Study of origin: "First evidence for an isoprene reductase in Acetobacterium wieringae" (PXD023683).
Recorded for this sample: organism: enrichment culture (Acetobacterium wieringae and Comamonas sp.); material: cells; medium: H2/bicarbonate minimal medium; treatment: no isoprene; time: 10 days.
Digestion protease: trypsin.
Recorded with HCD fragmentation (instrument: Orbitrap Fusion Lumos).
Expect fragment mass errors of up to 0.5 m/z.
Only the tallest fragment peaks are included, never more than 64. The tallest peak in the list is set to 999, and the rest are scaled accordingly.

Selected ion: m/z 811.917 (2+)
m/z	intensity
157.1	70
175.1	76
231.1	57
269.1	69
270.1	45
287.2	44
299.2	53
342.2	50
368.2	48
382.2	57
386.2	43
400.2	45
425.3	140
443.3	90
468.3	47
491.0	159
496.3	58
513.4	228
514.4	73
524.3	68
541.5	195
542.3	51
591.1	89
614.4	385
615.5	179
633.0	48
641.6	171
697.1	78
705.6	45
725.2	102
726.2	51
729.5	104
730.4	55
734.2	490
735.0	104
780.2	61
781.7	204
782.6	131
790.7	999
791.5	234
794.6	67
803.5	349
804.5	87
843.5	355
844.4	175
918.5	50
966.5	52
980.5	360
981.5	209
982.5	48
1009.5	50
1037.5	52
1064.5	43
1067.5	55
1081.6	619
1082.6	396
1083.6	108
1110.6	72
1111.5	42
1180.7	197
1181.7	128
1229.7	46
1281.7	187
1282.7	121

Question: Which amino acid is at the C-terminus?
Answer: Arginine, symbol R.

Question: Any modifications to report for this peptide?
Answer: Yes, carbamylation on the N-terminus.

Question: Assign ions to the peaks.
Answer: {"175.1": "y1 +R", "513.4": "y4 +PQI", "614.4": "y5 +T", "729.5": "y6 +D", "843.5": "y7 +N", "980.5": "y8 +H", "491.0": "y8 2+", "1081.6": "y9 +T", "541.5": "y9 2+", "1180.7": "y10 +V", "591.1": "y10 2+", "1281.7": "y11 +T", "641.6": "y11 2+", "705.6": "y12 2+ +Q", "734.2": "y13 2+ +G", "342.2": "b3 +[+43.0058]-IGQ", "443.3": "b4 +T", "542.3": "b5 +V", "1009.5": "b9", "1110.6": "b10 +T", "1064.5": "y9-NH3", "425.3": "b4-H2O", "524.3": "b5-H2O", "615.5": "y5 13C", "730.4": "y6 13C", "844.4": "y7 13C", "981.5": "y8 13C", "1082.6": "y9 13C", "1111.5": "b10 13C", "1181.7": "y10 13C", "1282.7": "y11 13C"}

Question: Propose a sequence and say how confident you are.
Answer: [+43.0058]-IGQTVTHNDTPQIR (0.85); alternatively anything else (0.15)

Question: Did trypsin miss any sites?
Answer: No site was missed.

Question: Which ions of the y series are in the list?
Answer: y1, y4, y5, y6, y7, y8, y9, y10, y11, y12 and y13.

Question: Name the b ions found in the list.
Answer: b3, b4, b5, b9 and b10.

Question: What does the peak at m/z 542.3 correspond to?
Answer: m/z 542.3 = b5; the first 5 residues (IGQTV), charge 1+.